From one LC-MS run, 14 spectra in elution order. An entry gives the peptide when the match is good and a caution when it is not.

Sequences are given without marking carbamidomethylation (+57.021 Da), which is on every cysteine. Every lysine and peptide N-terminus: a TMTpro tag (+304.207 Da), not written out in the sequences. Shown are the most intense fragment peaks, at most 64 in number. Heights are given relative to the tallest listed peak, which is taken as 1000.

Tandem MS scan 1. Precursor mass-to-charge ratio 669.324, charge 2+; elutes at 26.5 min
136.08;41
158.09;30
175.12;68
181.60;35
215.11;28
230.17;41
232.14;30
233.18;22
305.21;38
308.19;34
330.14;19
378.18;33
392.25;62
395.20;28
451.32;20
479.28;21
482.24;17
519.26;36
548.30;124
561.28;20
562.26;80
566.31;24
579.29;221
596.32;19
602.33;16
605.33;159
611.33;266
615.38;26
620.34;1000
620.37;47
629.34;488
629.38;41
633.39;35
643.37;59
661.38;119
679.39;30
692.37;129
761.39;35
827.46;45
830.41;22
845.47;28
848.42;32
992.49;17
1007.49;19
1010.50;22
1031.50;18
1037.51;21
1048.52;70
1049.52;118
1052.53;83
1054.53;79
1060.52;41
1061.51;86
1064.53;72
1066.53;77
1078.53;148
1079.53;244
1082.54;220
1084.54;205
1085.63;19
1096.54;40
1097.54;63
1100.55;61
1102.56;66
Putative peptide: SSS[Phospho]LPSYGR, 98%
Modified residues: phosphorylation on S3; Theoretical neutral mass: 1336.6349 Da; Matched intensity: 40%; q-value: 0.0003; Neutral mass: 1336.633 Da; Residues whose order the peaks leave open: none
What each peak is: 620.34 is precursor-H3PO4^2 | 579.29 is y5 | 692.37 is y6 | 548.30 is b3-H3PO4 | 661.38 is b4-H3PO4 | 562.26 is y5-NH3 | 175.12 is y1 | 392.25 is b1 | 136.08 is imm(Y) | 305.21 is cleaved tag | 761.39 is y7-H3PO4 | 378.18 is y3-NH3 | 848.42 is y8-H3PO4 | 232.14 is y2 | 158.09 is y1-NH3 | 845.47 is b6-H3PO4 | 395.20 is y3 | 215.11 is y2-NH3 | 479.28 is b2 | 561.28 is y5-H2O | 482.24 is y4

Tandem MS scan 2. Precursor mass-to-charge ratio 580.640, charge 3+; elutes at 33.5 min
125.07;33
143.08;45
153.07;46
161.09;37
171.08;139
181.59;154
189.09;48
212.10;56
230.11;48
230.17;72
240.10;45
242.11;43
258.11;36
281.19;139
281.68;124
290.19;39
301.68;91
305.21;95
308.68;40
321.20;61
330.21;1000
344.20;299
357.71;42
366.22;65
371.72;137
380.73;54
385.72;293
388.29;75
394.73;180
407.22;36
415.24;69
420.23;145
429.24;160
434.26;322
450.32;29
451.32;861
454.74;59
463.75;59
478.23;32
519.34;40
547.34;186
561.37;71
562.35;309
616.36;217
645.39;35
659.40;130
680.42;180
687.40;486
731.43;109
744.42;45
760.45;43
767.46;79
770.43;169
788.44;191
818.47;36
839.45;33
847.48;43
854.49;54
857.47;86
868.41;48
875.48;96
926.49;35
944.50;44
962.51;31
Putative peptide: ELS[Phospho]ATSSTQK, 99%
Modified residues: phosphorylation on S3; Theoretical neutral mass: 1738.8999 Da; Matched intensity: 46%; Neutral mass: 1738.898 Da; Residues whose order the peaks leave open: S3-T5
What each peak is: 451.32 is y1 | 687.40 is b4-H3PO4 | 434.26 is b1 | 562.35 is y2-NH3 | 616.36 is b3-H3PO4 | 788.44 is b5-H3PO4 | 547.34 is b2 | 680.42 is y3 | 171.08 is int(TS-H2O) | 281.68 is y2-NH3^2 | 875.48 is b6-H3PO4 | 305.21 is cleaved tag | 767.46 is y4 | 561.37 is y2-H2O | 212.10 is int(TQ-H2O) | 854.49 is y5 | 230.11 is int(TQ) | 868.41 is b5-H2O | 189.09 is int(TS) | 519.34 is a2 | 290.19 is y2^2 | 161.09 is int(TS-CO) | 962.51 is b7-H3PO4

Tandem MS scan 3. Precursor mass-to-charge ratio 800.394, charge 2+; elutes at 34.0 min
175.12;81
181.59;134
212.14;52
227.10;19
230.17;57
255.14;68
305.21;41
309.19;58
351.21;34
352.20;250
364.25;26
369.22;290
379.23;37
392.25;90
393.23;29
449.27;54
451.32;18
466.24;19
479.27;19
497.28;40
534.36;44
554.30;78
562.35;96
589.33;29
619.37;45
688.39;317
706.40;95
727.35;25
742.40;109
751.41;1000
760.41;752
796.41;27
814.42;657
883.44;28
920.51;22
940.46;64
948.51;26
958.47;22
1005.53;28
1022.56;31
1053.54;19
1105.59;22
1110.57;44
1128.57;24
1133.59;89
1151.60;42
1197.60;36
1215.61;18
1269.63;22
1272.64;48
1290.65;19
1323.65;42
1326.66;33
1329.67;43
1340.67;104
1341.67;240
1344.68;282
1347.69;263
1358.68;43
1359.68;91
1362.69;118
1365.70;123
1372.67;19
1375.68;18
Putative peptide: SGLGS[Phospho]PYGQPPR, 99%
Modified residues: phosphorylation on S5; Theoretical neutral mass: 1598.7779 Da; Matched intensity: 52%; Neutral mass: 1598.773 Da; Residues whose order the peaks leave open: P6-Y7
What each peak is: 751.41 is precursor-H3PO4^2 | 814.42 is y7 | 688.39 is b5-H3PO4 | 369.22 is y3 | 352.20 is y3-NH3 | 562.35 is b3 | 392.25 is b1 | 1133.59 is b9-H3PO4 | 175.12 is y1 | 554.30 is y5 | 255.14 is y2-NH3 | 940.46 is y9-H3PO4 | 449.27 is b2 | 619.37 is b4 | 534.36 is a3 | 1110.57 is y11-H3PO4 | 305.21 is cleaved tag | 497.28 is y4 | 351.21 is y3-H2O | 1005.53 is b8-H3PO4 | 948.51 is b7-H3PO4 | 364.25 is a1 | 479.27 is y4-H2O | 1053.54 is y10-H3PO4

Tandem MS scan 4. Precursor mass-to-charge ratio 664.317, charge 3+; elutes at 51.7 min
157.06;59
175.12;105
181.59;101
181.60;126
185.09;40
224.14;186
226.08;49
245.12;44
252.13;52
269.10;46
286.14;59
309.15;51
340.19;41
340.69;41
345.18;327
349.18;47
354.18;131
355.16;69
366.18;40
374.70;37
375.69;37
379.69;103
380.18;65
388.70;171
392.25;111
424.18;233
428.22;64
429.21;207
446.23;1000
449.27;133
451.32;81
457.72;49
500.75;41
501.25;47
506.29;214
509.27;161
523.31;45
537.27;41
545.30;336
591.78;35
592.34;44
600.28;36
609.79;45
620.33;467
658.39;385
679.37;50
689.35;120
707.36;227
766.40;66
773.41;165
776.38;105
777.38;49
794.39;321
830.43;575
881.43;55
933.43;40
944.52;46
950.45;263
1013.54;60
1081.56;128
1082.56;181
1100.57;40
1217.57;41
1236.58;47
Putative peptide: SGGNSSSS[Phospho]LGDIVPSSR, 95%
Modified residues: phosphorylation on S8; Theoretical neutral mass: 1989.9329 Da; Matched intensity: 62%; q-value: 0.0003; Neutral mass: 1989.929 Da; Residues whose order the peaks leave open: S8-L9
What each peak is: 446.23 is y4 | 830.43 is y8 | 620.33 is b4 | 658.39 is y6 | 545.30 is y5 | 794.39 is b6 | 950.45 is b8-H3PO4 | 707.36 is b5 | 506.29 is b3 | 429.21 is y4-NH3 | 773.41 is y7 | 449.27 is b2 | 689.35 is b5-H2O | 392.25 is b1 | 175.12 is y1 | 776.38 is b6-H2O | 766.40 is a6 | 428.22 is y4-H2O | 286.14 is int(LGD) | 881.43 is b7 | 679.37 is a5 | 349.18 is y3 | 592.34 is a4 | 245.12 is y2-NH3 | 185.09 is int(PS)

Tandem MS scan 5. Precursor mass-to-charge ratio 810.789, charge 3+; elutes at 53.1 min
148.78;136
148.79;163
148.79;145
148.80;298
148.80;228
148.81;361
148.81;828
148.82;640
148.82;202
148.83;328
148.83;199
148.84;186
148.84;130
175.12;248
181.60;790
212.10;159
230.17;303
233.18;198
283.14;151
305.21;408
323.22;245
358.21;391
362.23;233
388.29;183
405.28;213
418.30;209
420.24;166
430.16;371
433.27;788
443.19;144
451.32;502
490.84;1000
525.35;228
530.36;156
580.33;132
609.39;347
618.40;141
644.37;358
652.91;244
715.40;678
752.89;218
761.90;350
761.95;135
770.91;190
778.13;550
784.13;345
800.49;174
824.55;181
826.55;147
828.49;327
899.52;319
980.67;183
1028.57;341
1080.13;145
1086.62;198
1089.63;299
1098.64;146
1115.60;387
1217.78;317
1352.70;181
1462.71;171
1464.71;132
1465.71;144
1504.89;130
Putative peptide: GAPNALAESPAS[Phospho]PKK, 99%
Modified residues: phosphorylation on S12; Theoretical neutral mass: 2429.3501 Da; Matched intensity: 43%; Neutral mass: 2429.345 Da; Residues whose order the peaks leave open: P3-N4, P10-S12, P13-K14
What each peak is: 490.84 is y3^2 | 433.27 is b2 | 715.40 is b5 | 778.13 is precursor-H3PO4^3 | 451.32 is y1 | 305.21 is cleaved tag | 1115.60 is b9 | 644.37 is b4 | 609.39 is y6-H3PO4^2 | 1028.57 is b8 | 828.49 is b6 | 899.52 is b7 | 1217.78 is y6-H3PO4 | 652.91 is y7-H3PO4^2 | 362.23 is b1 | 525.35 is y4-H3PO4^2 | 405.28 is a2 | 980.67 is y3 | 1352.70 is b12-H3PO4 | 800.49 is a6 | 283.14 is int(APN) | 1504.89 is y9-H3PO4

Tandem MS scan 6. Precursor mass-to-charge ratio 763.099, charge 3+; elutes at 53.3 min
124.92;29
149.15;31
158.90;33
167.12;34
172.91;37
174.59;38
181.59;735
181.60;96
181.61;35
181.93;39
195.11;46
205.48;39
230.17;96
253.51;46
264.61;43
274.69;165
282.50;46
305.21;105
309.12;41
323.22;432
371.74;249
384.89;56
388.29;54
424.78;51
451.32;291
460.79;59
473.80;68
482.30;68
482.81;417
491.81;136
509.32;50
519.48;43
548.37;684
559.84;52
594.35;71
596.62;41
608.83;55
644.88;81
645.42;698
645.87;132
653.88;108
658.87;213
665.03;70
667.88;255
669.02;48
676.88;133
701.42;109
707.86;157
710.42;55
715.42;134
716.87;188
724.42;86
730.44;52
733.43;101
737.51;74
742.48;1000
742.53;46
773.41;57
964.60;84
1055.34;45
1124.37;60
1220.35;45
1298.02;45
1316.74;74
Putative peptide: KGTS[Phospho]PGSELPPPK, 90% / KGT[Phospho]SPGSELPPPK, 5%
The fragments leave the site open.
Modified residues: phosphorylation on S4; Theoretical neutral mass: 2286.2806 Da; Matched intensity: 59%; Neutral mass: 2286.275 Da; Residues whose order the peaks leave open: G2-G6, S7-E8
What each peak is under the best match: 742.48 is y4 | 645.42 is y3 | 548.37 is y2 | 323.22 is y3^2 | 482.81 is b4-H3PO4^2 | 451.32 is y1 | 667.88 is b8-H3PO4^2 | 371.74 is y4^2 | 716.87 is b8^2 | 274.69 is y2^2 | 707.86 is b8-H2O^2 | 305.21 is cleaved tag | 724.42 is b9-H3PO4^2 | 964.60 is b4-H3PO4 | 737.51 is b1 | 773.41 is b9^2 | 608.83 is b6^2 | 730.44 is precursor-H3PO4^3 | 559.84 is b6-H3PO4^2 | 195.11 is int(PP) | 167.12 is int(PP-CO)

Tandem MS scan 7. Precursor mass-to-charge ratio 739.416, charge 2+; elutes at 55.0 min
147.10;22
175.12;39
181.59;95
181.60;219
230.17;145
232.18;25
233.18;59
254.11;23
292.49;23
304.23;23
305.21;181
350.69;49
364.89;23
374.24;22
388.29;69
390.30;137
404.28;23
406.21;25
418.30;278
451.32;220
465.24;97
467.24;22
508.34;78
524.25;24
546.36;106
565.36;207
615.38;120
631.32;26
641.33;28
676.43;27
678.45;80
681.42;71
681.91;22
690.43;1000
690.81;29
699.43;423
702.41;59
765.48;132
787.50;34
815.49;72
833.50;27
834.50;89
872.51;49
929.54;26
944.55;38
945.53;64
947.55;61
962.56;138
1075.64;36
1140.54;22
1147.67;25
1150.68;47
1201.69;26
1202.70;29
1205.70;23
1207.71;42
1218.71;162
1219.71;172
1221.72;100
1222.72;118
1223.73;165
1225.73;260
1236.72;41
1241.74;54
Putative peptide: IQS[Phospho]SLGGK, 95%
Modified residues: phosphorylation on S3; Theoretical neutral mass: 1476.8198 Da; Matched intensity: 49%; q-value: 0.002; Neutral mass: 1476.817 Da; Residues whose order the peaks leave open: none
What each peak is: 690.43 is precursor-H3PO4^2 | 418.30 is b1 | 451.32 is y1 | 565.36 is y3 | 305.21 is cleaved tag | 962.56 is y7-H3PO4 | 390.30 is a1 | 765.48 is y5 | 615.38 is b3-H3PO4 | 546.36 is b2 | 834.50 is y6-H3PO4 | 678.45 is y4 | 508.34 is y2 | 815.49 is b5-H3PO4 | 702.41 is b4-H3PO4 | 872.51 is b6-H3PO4 | 929.54 is b7-H3PO4 | 374.24 is y5-H2O^2

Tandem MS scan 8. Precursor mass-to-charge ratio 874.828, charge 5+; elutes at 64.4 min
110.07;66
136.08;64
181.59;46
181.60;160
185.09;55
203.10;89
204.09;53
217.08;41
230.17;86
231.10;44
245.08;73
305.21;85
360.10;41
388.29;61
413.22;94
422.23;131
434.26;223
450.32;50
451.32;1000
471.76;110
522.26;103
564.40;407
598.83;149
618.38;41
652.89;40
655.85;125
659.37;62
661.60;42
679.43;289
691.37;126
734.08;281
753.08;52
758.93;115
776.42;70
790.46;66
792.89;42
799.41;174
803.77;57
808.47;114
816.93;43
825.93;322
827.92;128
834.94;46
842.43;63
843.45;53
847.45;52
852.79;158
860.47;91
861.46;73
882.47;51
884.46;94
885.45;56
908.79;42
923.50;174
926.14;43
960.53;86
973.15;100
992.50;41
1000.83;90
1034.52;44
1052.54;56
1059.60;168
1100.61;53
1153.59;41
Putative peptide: EPQTTVVHNATDGIKGS[Phospho]TESCNTTTEDEDLK, 30% / EPQTTVVHNATDGIKGSTES[Phospho]CNTTTEDEDLK, 30% / EPQTTVVHNATDGIKGST[Phospho]ESCNTTTEDEDLK, 15% / EPQTTVVHNATDGIKGSTESCNT[Phospho]TTEDEDLK, 10%
The fragments leave the site open.
Neutral mass: 4369.104 Da
What each peak is under the best match: 451.32 is y1 | 564.40 is y2 | 679.43 is y3 | 734.08 is b15^3 | 434.26 is b1 | 799.41 is b12^2 | 923.50 is y5 | 1059.60 is b7 | 598.83 is b8^2 | 827.92 is b13^2 | 691.37 is b10^2 | 655.85 is b9^2 | 808.47 is y4 | 884.46 is b14^2 | 203.10 is int(TT) | 960.53 is b6 | 305.21 is cleaved tag | 245.08 is int(ED) | 861.46 is b5 | 790.46 is y4-H2O | 110.07 is imm(H) | 842.43 is b18^3 | 659.37 is b3 | 1052.54 is y6 | 885.45 is b19^3 | 185.09 is int(TT-H2O) | 843.45 is b5-H2O | 1100.61 is b15^2 | 753.08 is b16^3 | 1034.52 is y6-H2O | 231.10 is int(TE) | 217.08 is int(TD) | 1153.59 is y7 | 360.10 is int(DED)

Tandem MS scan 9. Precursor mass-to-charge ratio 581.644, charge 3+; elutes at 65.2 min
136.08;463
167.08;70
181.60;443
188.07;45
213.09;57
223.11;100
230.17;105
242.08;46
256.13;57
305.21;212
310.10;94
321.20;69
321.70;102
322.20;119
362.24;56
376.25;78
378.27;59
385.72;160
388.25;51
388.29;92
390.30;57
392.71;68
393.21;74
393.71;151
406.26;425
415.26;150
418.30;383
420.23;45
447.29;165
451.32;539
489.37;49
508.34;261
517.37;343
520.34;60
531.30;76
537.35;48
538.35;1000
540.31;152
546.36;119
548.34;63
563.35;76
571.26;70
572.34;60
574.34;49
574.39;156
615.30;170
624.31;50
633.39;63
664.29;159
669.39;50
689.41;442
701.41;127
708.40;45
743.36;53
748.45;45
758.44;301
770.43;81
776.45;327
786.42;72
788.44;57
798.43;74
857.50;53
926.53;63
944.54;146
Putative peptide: LVGDSVS[Phospho]YSK, 95%
Modified residues: phosphorylation on S7; Theoretical neutral mass: 1741.9149 Da; Matched intensity: 52%; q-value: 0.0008; Neutral mass: 1741.910 Da; Residues whose order the peaks leave open: V6-S7
What each peak is: 538.35 is y2 | 451.32 is y1 | 136.08 is imm(Y) | 689.41 is b4 | 418.30 is b1 | 517.37 is b2 | 776.45 is b5 | 758.44 is b5-H2O | 305.21 is cleaved tag | 385.72 is y4-H3PO4^2 | 574.39 is b3 | 944.54 is b7-H3PO4 | 701.41 is y3 | 770.43 is y4-H3PO4 | 520.34 is y2-H2O | 390.30 is a1 | 857.50 is b6-H2O | 489.37 is a2 | 748.45 is a5

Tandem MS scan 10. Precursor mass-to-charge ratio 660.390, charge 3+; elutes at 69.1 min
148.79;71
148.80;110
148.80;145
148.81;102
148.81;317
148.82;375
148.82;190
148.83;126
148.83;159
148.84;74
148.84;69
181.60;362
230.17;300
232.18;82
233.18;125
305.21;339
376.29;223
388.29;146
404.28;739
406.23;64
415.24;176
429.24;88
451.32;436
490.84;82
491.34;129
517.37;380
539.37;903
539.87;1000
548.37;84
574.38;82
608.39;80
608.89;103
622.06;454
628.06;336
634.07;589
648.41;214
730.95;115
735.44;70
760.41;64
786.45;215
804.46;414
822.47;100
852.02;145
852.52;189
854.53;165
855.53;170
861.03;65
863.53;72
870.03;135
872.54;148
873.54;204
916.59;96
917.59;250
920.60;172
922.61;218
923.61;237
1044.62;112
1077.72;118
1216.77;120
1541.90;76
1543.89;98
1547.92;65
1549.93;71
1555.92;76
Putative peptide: VLMSS[Phospho]PPKK, 98%
Modified residues: phosphorylation on S5; Theoretical neutral mass: 1978.1508 Da; Matched intensity: 37%; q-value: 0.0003; Neutral mass: 1978.148 Da; Residues whose order the peaks leave open: P7-K8
What each peak is: 539.87 is y4^2 M+1 | 539.37 is y4^2 | 404.28 is b1 | 451.32 is y1 | 804.46 is b5-H3PO4 | 517.37 is b2 | 305.21 is cleaved tag | 376.29 is a1 | 648.41 is b3 | 1077.72 is y4 | 490.84 is y3^2 | 735.44 is b4

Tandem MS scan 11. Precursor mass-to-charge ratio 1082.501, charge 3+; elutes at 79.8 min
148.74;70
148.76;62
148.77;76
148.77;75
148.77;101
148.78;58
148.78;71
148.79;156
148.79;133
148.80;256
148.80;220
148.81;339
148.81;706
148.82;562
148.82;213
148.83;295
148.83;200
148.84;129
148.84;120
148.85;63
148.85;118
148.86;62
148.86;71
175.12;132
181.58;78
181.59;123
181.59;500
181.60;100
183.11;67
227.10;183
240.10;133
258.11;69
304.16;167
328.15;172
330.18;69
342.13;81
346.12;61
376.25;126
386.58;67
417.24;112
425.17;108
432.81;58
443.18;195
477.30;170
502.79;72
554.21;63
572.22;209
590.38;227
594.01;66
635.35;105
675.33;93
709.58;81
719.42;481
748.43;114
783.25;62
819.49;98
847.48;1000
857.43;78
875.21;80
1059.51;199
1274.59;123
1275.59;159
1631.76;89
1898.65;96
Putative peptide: ATLEQPETDEVEQVSESNS[Phospho]IEELER, 70% / ATLEQPETDEVEQVSES[Phospho]NSIEELER, 15% / ATLEQPETDEVEQVS[Phospho]ESNSIEELER, 5%
The fragments leave the site open.
Neutral mass: 3244.481 Da
What each peak is under the best match: 847.48 is b5 | 719.42 is b4 | 590.38 is b3 | 572.22 is int(PETDE) | 443.18 is int(PETD) | 328.15 is int(PET) | 477.30 is b2 | 304.16 is y2 | 1275.59 is y11-H3PO4 M+1 | 175.12 is y1 | 376.25 is b1 | 1274.59 is y11-H3PO4 | 417.24 is y3 | 819.49 is a5 | 675.33 is y5 | 857.43 is y7-H3PO4 | 346.12 is int(ETD)

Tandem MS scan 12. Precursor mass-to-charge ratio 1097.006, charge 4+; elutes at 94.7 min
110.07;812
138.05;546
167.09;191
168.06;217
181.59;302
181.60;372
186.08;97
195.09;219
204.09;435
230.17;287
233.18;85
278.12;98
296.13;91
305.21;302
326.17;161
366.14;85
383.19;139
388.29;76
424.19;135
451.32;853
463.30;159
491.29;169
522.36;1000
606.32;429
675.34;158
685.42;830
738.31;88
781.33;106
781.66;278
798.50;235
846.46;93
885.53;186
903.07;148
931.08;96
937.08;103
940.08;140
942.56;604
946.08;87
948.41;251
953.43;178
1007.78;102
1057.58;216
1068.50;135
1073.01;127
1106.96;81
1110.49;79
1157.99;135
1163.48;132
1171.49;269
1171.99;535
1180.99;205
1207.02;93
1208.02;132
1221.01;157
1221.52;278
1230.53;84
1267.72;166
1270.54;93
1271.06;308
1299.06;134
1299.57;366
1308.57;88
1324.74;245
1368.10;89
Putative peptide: WDS[Phospho]YDNFSGHREDGMEEVVGHTQGPLDGSLYAK, 99%
Modified residues: phosphorylation on S3; Theoretical neutral mass: 4384.0029 Da; Matched intensity: 64%; Neutral mass: 4383.995 Da; Residues whose order the peaks leave open: S3-Q23, P25-L26
What each peak is: 522.36 is y2 | 451.32 is y1 | 685.42 is y3 | 110.07 is imm(H) | 942.56 is y6 | 1171.99 is b17-H3PO4^2 M+1 | 606.32 is b2 | 1299.57 is b20-H3PO4^2 M+1 | 305.21 is cleaved tag | 1221.52 is b18-H3PO4^2 M+1 | 1171.49 is b17-H3PO4^2 | 948.41 is b13-H3PO4^2 | 1324.74 is y10 | 798.50 is y4 | 195.09 is int(GH) | 1057.58 is y7 | 167.09 is int(GH-CO) | 885.53 is y5 | 953.43 is b5-H3PO4 | 491.29 is b1 | 1267.72 is y9 | 326.17 is int(PLD) | 463.30 is a1 | 675.34 is b3-H3PO4 | 1221.01 is b18-H3PO4^2 | 383.19 is int(GPLD) | 424.19 is int(GHTQ) | 1299.06 is b20-H3PO4^2 | 278.12 is int(GHT-H2O) | 296.13 is int(GHT) | 1106.96 is b16-H3PO4^2

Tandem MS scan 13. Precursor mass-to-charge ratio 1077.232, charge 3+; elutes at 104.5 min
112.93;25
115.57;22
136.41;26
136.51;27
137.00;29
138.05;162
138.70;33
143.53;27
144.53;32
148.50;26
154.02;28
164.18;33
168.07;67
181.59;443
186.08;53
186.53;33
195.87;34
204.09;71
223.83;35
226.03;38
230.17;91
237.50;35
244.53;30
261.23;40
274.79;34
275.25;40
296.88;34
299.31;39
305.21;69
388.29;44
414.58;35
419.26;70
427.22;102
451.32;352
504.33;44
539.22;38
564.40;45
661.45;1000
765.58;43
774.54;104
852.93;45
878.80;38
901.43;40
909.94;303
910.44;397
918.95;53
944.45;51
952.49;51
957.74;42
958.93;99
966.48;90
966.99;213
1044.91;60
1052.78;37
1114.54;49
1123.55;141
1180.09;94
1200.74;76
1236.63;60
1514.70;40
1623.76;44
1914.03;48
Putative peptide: NSYSGMKS[Phospho]EEDIPSELIPLK, 80%
Neutral mass: 3228.674 Da
What each peak is: 661.45 is y3 | 910.44 is b11-H3PO4^2 M+1 | 451.32 is y1 | 909.94 is b11-H3PO4^2 | 774.54 is y4 | 427.22 is int(IPSE) | 958.93 is b11^2 | 966.48 is b12-H3PO4^2 | 1200.74 is y8 | 419.26 is b1 | 305.21 is cleaved tag | 944.45 is b6 | 564.40 is y2

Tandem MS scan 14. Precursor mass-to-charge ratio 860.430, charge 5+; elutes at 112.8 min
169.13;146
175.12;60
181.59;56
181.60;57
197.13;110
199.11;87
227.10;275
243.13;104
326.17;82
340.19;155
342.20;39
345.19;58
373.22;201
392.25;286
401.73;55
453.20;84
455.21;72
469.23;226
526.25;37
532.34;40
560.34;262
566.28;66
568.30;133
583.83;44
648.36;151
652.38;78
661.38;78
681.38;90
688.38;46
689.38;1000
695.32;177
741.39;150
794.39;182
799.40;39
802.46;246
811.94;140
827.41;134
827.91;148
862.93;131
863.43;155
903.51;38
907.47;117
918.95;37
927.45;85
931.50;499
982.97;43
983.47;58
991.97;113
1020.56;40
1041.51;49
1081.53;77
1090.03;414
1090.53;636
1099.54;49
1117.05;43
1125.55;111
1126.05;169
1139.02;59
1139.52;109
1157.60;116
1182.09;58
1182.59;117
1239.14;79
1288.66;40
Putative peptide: SPAELEPEPELEVLLAPVEEAGDADEGTVTRPLS[Phospho]PTR, 95%
Modified residues: phosphorylation on S34; Theoretical neutral mass: 4297.1215 Da; Matched intensity: 86%; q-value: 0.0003; Neutral mass: 4297.114 Da; Residues whose order the peaks leave open: P2-A3, P7-E8, P9-A16, P17-S34, P35-T36
What each peak is: 689.38 is b4 | 1090.53 is y21-H3PO4^2 M+1 | 931.50 is b6 | 1090.03 is y21-H3PO4^2 | 392.25 is b1 | 227.10 is int(EP) | 560.34 is b3 | 802.46 is b5 | 469.23 is int(ELEP) | 373.22 is y3 | 695.32 is int(PEPELE) | 1126.05 is y22-H3PO4^2 M+1 | 340.19 is int(LEP) | 863.43 is y17-H3PO4^2 M+1 | 648.36 is y12-H3PO4^2 | 741.39 is y14-H3PO4^2 | 827.91 is y16-H3PO4^2 M+1 | 169.13 is int(PV-CO) | 827.41 is y16-H3PO4^2 | 568.30 is int(PELEV) | 862.93 is y17-H3PO4^2 | 1182.59 is y23-H3PO4^2 M+1 | 1157.60 is b8 | 991.97 is y19-H3PO4^2 | 1125.55 is y22-H3PO4^2 | 197.13 is int(PV) | 1139.52 is y21^2 M+1 | 243.13 is int(EL) | 681.38 is int(PELEVL) | 199.11 is int(PT) | 927.45 is y18-H3PO4^2 | 453.20 is int(EPEP) | 326.17 is int(PVE) | 661.38 is a4 | 652.38 is y6-H3PO4 | 455.21 is int(PVEE) | 566.28 is int(PEPEL) | 175.12 is y1 | 1139.02 is y21^2 | 1182.09 is y23-H3PO4^2 | 1041.51 is y20-H3PO4^2 | 583.83 is y11-H3PO4^2 | 532.34 is a3 | 342.20 is int(LEV) | 903.51 is a6 | 526.25 is int(PVEEA)

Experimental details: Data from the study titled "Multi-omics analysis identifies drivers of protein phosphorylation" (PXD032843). The specimen is from Mus musculus. The study asks which genetic factors drive protein phosphorylation across genetically diverse mice. Heart, kidney and liver from one male and one female mouse of each of 58 Collaborative Cross strains were profiled for proteins, phosphopeptides and transcripts. Phosphorylation QTL were mapped and mediation analysis identified kinases and other regulators. Each run is a TMT multiplex of many mice. The sample: strain: Collaborative Cross strains (mixed in multiplex); material: heart; treatment: fasted 6 hours; extract: Fe-NTA phosphopeptide enrichment; multiplexed samples: male and female mice of 58 Collaborative Cross strains plus pooled reference. Peptides were generated by digestion with trypsin. How were the ions fragmented? By HCD.